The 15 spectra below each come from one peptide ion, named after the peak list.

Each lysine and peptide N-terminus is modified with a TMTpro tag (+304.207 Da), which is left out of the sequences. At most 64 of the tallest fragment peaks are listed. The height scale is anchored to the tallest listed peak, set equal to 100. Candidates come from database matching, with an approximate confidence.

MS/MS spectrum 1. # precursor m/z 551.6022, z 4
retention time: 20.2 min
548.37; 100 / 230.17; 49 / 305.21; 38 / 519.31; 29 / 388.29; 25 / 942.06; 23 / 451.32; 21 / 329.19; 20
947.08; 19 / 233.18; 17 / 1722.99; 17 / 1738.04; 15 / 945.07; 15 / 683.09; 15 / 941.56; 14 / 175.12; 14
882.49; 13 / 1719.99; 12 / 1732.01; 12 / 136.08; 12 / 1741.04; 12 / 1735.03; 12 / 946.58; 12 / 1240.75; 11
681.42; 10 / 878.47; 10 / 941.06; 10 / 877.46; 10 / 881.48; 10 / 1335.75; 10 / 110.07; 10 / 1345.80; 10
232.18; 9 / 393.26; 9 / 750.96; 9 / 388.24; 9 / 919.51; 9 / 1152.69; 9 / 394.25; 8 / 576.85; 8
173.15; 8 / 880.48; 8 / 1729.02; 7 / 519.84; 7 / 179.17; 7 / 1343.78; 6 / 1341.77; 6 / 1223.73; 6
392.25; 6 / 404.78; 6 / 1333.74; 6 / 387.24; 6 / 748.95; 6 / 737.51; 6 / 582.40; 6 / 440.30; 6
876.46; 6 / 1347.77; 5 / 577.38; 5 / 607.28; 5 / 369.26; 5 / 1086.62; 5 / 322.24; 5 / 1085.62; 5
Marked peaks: 451.32 [y1 +K] | 548.37 [y2 +P] | 394.25 [y5+++ +EAK] | 737.51 [b1 +K] | 369.26 [b1++] | 404.78 [b2++ +A] | 440.30 [b3++ +A] | 1152.69 [b6 +SGE] | 576.85 [b6++] | 1223.73 [b7 +A] | 305.21 [cleaved tag]
Best candidate: KAASGEAKPK - 99%

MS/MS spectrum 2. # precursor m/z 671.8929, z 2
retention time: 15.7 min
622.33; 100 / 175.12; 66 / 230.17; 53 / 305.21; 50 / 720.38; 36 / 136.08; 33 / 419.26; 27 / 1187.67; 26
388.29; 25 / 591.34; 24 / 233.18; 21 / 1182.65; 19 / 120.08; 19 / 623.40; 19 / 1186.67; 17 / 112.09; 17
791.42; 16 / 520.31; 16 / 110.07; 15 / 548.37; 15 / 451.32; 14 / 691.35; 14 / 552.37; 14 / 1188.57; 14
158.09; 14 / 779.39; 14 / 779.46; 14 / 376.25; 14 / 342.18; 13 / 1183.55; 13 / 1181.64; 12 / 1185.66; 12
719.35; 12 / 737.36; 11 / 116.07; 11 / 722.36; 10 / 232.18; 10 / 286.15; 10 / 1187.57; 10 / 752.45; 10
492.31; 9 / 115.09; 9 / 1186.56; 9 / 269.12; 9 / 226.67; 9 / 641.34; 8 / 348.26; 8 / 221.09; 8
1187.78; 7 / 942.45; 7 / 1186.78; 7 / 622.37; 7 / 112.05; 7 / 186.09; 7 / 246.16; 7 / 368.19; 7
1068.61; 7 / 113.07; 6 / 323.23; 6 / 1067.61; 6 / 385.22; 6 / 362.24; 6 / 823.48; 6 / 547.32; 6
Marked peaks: 552.37 [y2 +KT] | 623.40 [y3 +A] | 752.45 [y4 +E] | 823.48 [y5 +A] | 419.26 [b1 +N] | 520.31 [b2 +T] | 591.34 [b3 +A] | 720.38 [b4 +E] | 791.42 [b5 +A] | 492.31 [a2] | 305.21 [cleaved tag]
Best candidate: NTAEAKT - 98%

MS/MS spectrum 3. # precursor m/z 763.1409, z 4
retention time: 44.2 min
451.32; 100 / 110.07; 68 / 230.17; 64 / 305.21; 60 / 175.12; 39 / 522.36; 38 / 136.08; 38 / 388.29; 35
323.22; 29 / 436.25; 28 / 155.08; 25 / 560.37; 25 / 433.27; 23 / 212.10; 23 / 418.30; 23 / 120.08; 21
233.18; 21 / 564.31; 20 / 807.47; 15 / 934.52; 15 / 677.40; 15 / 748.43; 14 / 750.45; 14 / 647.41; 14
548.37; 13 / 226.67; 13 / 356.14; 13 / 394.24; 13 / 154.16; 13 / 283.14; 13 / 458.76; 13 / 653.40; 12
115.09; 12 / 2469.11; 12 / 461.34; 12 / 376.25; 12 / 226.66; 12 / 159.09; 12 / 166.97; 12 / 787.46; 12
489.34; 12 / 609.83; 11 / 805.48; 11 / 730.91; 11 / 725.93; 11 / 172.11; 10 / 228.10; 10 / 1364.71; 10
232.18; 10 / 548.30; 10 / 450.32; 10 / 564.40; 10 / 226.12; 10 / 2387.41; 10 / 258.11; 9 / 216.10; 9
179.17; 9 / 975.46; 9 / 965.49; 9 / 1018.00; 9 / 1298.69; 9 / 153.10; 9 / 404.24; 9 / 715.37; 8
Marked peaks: 451.32 [y1 +K] | 522.36 [y2 +A] | 653.40 [y3 +M] | 750.45 [y4 +P] | 807.47 [y5 +G] | 404.24 [y5++] | 609.83 [y10++] | 715.37 [y13++ +PGG] | 376.25 [b1 +A] | 489.34 [b2 +L] | 560.37 [b3 +A] | 647.41 [b4 +S] | 805.48 [b6 +GT] | 934.52 [b7 +E] | 787.46 [b6-H2O] | 461.34 [a2] | 212.10 [int PGG] | 216.10 [int ASG] | 226.12 [int PGA] | 258.11 [int GAE] | 283.14 [int GAPG] | 305.21 [cleaved tag]
Best candidate: ALASGTEASSTDPGAPGGPGGAEGPMAK - 90%

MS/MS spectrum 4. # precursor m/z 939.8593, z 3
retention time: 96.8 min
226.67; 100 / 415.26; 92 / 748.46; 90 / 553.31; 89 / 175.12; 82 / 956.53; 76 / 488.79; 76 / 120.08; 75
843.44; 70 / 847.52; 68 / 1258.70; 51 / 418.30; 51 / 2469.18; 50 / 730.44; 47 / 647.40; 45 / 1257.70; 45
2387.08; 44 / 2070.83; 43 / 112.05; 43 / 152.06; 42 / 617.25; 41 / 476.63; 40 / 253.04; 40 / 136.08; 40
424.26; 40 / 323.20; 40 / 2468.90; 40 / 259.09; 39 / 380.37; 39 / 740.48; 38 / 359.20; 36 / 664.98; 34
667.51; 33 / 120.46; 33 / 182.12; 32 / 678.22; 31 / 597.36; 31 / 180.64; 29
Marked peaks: 175.12 [y1 +R] | 843.44 [y8] | 956.53 [y9 +L] | 1257.70 [y12 +TSL] | 647.40 [b4] | 748.46 [b5 +T] | 847.52 [b6 +V] | 415.26 [b2-H2O] | 730.44 [b5-H2O] | 1258.70 [y12 iso1]
Best candidate: AGTLTVEELGATLTSLLAQAQAQAR - 90%

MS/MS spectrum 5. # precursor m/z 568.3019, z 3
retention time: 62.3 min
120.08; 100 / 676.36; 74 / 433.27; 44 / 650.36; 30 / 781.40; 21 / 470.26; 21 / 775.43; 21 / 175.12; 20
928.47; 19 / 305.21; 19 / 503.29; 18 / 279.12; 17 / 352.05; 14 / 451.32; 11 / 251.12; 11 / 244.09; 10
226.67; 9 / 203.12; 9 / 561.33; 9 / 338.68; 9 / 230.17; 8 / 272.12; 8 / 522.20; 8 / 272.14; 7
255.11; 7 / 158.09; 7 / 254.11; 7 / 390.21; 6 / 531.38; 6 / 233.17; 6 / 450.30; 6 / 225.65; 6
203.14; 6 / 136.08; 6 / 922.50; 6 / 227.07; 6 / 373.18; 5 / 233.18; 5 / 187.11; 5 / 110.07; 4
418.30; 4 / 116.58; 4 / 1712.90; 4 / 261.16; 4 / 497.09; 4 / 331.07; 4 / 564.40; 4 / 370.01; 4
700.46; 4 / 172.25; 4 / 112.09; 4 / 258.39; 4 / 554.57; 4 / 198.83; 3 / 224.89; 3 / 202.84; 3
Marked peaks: 175.12 [y1 +R] | 390.21 [y3 +TN] | 503.29 [y4 +L] | 650.36 [y5 +F] | 781.40 [y6 +M] | 928.47 [y7 +F] | 433.27 [b1 +Q] | 561.33 [b2 +Q] | 676.36 [b3 +D] | 775.43 [b4 +V] | 922.50 [b5 +F] | 158.09 [y1-NH3] | 272.14 [y2-NH3] | 373.18 [y3-NH3] | 233.17 [int FL-CO] | 244.09 [int QD] | 251.12 [int FM-CO] | 261.16 [int FL] | 279.12 [int FM] | 112.09 [immonium R-NH3] | 120.08 [immonium F] | 305.21 [cleaved tag]
Best candidate: QQDVFMFLTNR - 99%

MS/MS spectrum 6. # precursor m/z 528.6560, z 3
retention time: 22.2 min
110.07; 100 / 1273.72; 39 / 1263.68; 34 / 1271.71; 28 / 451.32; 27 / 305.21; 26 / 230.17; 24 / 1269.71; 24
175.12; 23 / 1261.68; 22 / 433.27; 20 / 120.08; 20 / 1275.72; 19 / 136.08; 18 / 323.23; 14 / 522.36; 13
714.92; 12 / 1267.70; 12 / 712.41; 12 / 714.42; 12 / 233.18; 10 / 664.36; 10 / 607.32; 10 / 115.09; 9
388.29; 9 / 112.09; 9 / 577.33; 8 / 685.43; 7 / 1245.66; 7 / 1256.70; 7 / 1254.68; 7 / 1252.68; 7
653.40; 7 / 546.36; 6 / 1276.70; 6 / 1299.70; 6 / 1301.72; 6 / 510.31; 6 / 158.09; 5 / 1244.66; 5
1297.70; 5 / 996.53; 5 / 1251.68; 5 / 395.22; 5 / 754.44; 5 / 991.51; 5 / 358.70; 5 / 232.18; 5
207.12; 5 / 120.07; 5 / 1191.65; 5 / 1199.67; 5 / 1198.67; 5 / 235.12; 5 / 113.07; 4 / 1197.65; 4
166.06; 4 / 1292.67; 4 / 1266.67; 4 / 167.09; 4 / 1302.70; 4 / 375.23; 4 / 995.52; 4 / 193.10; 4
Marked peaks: 451.32 [y1 +K] | 522.36 [y2 +A] | 653.40 [y3 +M] | 754.44 [y4 +T] | 433.27 [b1 +Q] | 546.36 [b2 +L] | 685.43 [b3-NH3] | 112.09 [immonium R-NH3] | 305.21 [cleaved tag]
Best candidate: QLRQTMAK - 90%

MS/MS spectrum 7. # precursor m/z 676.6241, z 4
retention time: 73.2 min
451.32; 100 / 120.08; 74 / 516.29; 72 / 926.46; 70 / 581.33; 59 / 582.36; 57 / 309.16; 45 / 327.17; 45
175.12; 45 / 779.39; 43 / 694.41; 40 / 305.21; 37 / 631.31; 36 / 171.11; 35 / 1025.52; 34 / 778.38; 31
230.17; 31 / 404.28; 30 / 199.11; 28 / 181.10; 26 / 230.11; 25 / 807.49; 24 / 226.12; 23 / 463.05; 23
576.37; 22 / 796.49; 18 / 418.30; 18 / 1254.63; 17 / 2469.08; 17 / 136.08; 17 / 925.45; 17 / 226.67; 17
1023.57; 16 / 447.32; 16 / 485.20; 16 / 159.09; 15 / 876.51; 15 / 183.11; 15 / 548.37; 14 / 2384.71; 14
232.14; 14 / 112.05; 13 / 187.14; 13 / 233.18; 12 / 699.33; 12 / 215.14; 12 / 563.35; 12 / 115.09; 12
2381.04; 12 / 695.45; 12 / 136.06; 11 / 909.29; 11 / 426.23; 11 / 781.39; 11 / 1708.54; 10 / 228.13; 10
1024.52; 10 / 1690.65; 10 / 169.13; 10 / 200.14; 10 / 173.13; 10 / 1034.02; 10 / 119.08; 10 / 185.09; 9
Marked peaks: 451.32 [y1 +K] | 582.36 [y2 +M] | 695.45 [y3 +L] | 796.49 [y4 +T] | 581.33 [b2 +FE] | 694.41 [b3 +L] | 807.49 [b4 +L] | 1023.57 [b6 +SE] | 876.51 [b5-H2O] | 485.20 [int PQSGD] | 120.08 [immonium F] | 305.21 [cleaved tag]
Best candidate: FELLSEPQSGDLTSVTLMK - 90%

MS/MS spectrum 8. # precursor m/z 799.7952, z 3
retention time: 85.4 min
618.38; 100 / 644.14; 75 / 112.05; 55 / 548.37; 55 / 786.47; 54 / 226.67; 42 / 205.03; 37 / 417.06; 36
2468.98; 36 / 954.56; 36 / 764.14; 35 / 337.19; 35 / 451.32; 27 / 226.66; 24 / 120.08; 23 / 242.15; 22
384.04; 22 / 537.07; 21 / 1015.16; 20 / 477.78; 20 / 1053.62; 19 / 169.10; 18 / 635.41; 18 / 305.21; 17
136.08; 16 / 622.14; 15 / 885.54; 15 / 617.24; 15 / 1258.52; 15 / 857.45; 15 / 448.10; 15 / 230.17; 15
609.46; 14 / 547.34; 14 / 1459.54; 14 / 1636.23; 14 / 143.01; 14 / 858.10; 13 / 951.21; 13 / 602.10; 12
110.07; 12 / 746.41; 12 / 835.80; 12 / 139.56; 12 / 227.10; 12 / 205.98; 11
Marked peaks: 451.32 [y1 +K] | 548.37 [y2 +P] | 635.41 [y3 +S] | 547.34 [b2 +EL] | 618.38 [b3 +A] | 786.47 [b5 +PA] | 885.54 [b6 +V] | 954.56 [b7-H2O] | 1053.62 [b8-H2O] | 120.08 [immonium F] | 305.21 [cleaved tag]
Best candidate: ELAPAVSVLQLFCSSPK - 90%

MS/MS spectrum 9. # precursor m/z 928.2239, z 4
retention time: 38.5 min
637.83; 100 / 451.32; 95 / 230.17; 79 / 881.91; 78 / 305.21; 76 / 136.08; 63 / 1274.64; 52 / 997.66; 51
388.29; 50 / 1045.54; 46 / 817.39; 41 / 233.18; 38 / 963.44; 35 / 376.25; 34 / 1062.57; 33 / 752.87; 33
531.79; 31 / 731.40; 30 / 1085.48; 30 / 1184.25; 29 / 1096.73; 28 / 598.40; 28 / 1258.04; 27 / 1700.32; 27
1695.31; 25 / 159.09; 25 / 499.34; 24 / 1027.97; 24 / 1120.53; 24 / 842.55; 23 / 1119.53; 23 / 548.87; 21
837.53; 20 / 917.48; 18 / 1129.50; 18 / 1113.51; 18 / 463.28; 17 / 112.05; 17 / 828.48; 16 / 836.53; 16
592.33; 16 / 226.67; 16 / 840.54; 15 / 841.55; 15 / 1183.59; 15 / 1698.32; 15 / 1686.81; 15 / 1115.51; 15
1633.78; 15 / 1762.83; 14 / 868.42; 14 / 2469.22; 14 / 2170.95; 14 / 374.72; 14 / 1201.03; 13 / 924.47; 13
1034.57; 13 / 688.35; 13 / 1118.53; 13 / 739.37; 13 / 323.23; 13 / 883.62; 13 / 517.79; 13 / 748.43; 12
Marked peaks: 451.32 [y1 +K] | 883.62 [y2 +K] | 997.66 [y3 +N] | 499.34 [y3++] | 1096.73 [y4 +V] | 548.87 [y4++] | 598.40 [y5++ +V] | 828.48 [y10++] | 376.25 [b1 +A] | 463.28 [b2 +S] | 592.33 [b3 +E] | 748.43 [b4 +R] | 374.72 [b4++] | 1062.57 [b6 +WQ] | 531.79 [b6++] | 1274.64 [b8 +PD] | 637.83 [b8++] | 688.35 [b9++ +T] | 752.87 [b10++ +E] | 1633.78 [b11 +E] | 817.39 [b11++] | 1762.83 [b12 +E] | 881.91 [b12++] | 963.44 [b13++ +Y] | 1027.97 [b14++ +E] | 1085.48 [b15++ +D] | 1201.03 [b18++ +SSG] | 1258.04 [b19++ +N] | 731.40 [b4-NH3] | 917.48 [b5-NH3] | 1045.54 [b6-NH3] | 1034.57 [a6] | 136.08 [immonium Y] | 159.09 [immonium W] | 305.21 [cleaved tag]
Best candidate: ASERWQPDTEEEYEDSSGNVVNKK - 99%

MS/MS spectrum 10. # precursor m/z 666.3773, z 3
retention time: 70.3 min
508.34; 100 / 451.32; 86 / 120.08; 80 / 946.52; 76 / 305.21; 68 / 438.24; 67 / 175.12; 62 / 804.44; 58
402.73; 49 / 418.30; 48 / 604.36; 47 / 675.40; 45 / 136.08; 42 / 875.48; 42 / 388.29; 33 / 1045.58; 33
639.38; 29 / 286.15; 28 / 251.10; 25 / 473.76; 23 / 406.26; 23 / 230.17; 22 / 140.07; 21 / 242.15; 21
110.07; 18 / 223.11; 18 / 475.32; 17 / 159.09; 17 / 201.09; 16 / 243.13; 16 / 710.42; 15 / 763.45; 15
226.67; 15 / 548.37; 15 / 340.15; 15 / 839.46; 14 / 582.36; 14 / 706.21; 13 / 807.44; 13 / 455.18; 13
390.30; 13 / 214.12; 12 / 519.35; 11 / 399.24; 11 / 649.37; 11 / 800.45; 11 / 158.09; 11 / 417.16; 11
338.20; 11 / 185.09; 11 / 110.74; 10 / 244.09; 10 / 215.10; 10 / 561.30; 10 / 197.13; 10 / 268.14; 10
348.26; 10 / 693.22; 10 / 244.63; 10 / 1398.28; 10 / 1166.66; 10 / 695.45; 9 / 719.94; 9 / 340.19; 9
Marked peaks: 451.32 [y1 +K] | 508.34 [y2 +G] | 639.38 [y3 +M] | 710.42 [y4 +A] | 839.46 [y5 +E] | 418.30 [b1 +I] | 475.32 [b2 +G] | 604.36 [b3 +E] | 675.40 [b4 +A] | 804.44 [b5 +E] | 875.48 [b6 +A] | 946.52 [b7 +A] | 1045.58 [b8 +V] | 390.30 [a1] | 242.15 [int AAV] | 305.21 [cleaved tag]
Best candidate: IGEAEAAVIEAMGK - 99%

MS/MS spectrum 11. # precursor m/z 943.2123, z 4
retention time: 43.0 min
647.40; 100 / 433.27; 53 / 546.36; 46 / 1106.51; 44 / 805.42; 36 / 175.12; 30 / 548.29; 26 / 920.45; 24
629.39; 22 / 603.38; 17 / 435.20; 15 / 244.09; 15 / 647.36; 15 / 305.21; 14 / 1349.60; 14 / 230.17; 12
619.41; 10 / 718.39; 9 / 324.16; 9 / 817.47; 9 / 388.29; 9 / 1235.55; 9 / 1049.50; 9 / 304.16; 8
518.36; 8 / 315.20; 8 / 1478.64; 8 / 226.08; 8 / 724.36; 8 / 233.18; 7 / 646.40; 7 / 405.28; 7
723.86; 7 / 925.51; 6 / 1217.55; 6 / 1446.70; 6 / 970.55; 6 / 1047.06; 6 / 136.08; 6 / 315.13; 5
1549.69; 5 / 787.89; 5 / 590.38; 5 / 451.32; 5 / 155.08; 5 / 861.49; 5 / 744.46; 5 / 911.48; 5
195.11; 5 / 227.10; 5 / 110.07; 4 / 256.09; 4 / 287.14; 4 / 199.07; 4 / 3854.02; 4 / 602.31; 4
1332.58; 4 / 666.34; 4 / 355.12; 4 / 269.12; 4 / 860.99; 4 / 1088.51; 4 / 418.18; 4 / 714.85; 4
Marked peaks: 175.12 [y1 +R] | 304.16 [y2 +E] | 435.20 [y3 +M] | 548.29 [y4 +L] | 647.36 [y5 +V] | 718.39 [y6 +A] | 805.42 [y7 +S] | 920.45 [y8 +D] | 1049.50 [y9 +E] | 1106.51 [y10 +G] | 1235.55 [y11 +E] | 1349.60 [y12 +N] | 1478.64 [y13 +E] | 1549.69 [y14 +A] | 433.27 [b1 +Q] | 546.36 [b2 +L] | 647.40 [b3 +T] | 744.46 [b4 +P] | 970.55 [b6 +PE] | 817.47 [b10++] | 860.99 [b11++ +S] | 925.51 [b12++ +E] | 1047.06 [b14++ +QD] | 287.14 [y2-NH3] | 418.18 [y3-NH3] | 1088.51 [y10-H2O] | 1217.55 [y11-H2O] | 1332.58 [y12-NH3] | 629.39 [b3-H2O] | 405.28 [a1] | 518.36 [a2] | 619.41 [a3] | 195.11 [int PP] | 227.10 [int PE] | 244.09 [int QD] | 315.13 [int DQA] | 324.16 [int PPE] | 305.21 [cleaved tag] | 861.49 [b11++ iso1]
Best candidate: QLTPPEGSSKSEQDQAENEGEDSAVLMER - 99%

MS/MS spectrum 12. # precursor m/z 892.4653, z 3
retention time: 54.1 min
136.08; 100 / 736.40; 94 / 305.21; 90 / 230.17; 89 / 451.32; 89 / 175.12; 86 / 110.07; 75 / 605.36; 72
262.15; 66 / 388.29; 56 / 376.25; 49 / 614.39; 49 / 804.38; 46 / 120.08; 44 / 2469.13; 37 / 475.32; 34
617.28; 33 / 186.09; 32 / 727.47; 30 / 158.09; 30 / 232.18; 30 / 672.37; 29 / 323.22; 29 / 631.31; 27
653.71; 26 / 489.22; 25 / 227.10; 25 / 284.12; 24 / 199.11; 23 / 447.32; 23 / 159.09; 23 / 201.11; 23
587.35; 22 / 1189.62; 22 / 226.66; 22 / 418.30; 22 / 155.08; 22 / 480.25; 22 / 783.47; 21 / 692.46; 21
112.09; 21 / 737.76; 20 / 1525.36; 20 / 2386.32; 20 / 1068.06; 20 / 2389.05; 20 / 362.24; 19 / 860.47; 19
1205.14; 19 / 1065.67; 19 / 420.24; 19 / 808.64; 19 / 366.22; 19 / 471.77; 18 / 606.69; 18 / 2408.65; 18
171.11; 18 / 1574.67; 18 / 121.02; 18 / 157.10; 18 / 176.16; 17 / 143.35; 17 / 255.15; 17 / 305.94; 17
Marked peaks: 451.32 [y1 +K] | 614.39 [y2 +Y] | 727.47 [y3 +L] | 672.37 [y8++] | 376.25 [b1 +A] | 605.36 [b3 +TQ] | 736.40 [b4 +M] | 587.35 [b3-H2O] | 284.12 [int PEG] | 489.22 [int PPMY] | 617.28 [int PPMYQ] | 136.08 [immonium Y] | 305.21 [cleaved tag]
Best candidate: ATQMPEGGQGAPPMYQLYK - 90%

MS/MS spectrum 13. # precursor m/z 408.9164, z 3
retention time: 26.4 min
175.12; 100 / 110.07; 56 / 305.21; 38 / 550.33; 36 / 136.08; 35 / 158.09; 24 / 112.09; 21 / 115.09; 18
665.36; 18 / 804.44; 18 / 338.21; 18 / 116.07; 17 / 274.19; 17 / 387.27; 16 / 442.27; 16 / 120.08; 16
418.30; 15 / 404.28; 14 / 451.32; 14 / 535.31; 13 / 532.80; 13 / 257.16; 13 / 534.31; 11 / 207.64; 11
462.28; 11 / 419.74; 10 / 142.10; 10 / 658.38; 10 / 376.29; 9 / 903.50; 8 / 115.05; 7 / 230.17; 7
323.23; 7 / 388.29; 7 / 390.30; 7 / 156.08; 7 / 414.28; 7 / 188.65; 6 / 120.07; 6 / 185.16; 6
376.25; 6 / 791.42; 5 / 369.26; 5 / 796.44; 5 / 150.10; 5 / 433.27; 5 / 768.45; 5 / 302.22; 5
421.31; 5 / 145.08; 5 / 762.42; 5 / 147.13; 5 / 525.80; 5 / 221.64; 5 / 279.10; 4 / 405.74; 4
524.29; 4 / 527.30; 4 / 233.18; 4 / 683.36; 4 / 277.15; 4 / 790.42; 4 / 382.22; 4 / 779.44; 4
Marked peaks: 175.12 [y1 +R] | 274.19 [y2 +V] | 387.27 [y3 +L] | 550.33 [y4 +Y] | 665.36 [y5 +D] | 404.28 [b1 +V] | 338.21 [b3++ +RD] | 419.74 [b4++ +Y] | 158.09 [y1-NH3] | 257.16 [y2-NH3] | 369.26 [y3-H2O] | 804.44 [y6-NH3] | 658.38 [b3-NH3] | 376.29 [a1] | 277.15 [int YL] | 279.10 [int DY] | 112.09 [immonium R-NH3] | 136.08 [immonium Y] | 305.21 [cleaved tag]
Best candidate: VRDYLVR - 99%

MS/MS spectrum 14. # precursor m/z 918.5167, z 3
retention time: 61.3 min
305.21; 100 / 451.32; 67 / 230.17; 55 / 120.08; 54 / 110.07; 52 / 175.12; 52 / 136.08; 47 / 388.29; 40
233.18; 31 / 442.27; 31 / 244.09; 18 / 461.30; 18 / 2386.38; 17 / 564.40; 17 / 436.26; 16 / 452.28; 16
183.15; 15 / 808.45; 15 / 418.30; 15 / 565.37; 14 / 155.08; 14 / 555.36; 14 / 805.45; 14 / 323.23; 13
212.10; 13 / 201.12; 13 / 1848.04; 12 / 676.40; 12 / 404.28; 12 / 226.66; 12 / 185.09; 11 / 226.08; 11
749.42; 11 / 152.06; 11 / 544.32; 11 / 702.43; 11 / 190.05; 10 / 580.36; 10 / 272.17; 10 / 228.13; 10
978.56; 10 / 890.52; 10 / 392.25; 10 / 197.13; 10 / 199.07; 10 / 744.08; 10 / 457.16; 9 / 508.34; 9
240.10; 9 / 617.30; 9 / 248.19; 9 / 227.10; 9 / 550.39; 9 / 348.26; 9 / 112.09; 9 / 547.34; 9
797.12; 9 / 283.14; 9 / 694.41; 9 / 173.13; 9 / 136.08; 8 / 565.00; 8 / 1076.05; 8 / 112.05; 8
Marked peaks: 175.12 [y1 +R] | 544.32 [y5] | 452.28 [b1 +F] | 565.37 [b2 +L] | 694.41 [b3 +E] | 808.45 [b4 +N] | 978.56 [b6 +VA] | 676.40 [b3-H2O] | 112.09 [immonium R-NH3] | 120.08 [immonium F] | 305.21 [cleaved tag]
Best candidate: FLENVAAAETEKQVALAQGR - 90%

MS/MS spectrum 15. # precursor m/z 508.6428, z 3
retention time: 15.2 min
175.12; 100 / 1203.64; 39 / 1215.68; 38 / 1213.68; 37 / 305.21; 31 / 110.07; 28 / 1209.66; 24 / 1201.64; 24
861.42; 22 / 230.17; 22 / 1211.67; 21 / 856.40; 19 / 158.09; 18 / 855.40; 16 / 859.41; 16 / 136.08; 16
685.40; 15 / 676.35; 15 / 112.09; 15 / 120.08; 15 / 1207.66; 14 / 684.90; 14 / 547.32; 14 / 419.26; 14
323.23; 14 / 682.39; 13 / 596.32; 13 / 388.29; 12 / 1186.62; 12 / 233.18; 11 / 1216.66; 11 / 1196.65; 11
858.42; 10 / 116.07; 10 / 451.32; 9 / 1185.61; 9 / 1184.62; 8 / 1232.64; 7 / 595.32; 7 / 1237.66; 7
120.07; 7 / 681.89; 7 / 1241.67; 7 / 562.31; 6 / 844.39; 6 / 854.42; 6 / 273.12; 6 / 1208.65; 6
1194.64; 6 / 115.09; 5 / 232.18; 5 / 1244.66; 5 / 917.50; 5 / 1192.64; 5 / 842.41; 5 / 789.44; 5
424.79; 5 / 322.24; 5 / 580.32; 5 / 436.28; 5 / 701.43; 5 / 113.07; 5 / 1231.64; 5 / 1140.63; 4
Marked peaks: 175.12 [y1 +R] | 424.79 [y4++ +LQK] | 419.26 [b1 +N] | 547.32 [b2 +Q] | 676.35 [b3 +E] | 789.44 [b4 +L] | 917.50 [b5 +Q] | 158.09 [y1-NH3] | 112.09 [immonium R-NH3] | 305.21 [cleaved tag]
Best candidate: NQELQKR - 99%

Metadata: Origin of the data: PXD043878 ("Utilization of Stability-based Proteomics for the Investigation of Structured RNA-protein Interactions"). Origin (species): Homo sapiens. Experimental condition: strain: LNCaP; material: nuclear lysate. Protein digestion was performed with trypsin. Note that the data were acquired on Orbitrap Exploris 480 with HCD fragmentation.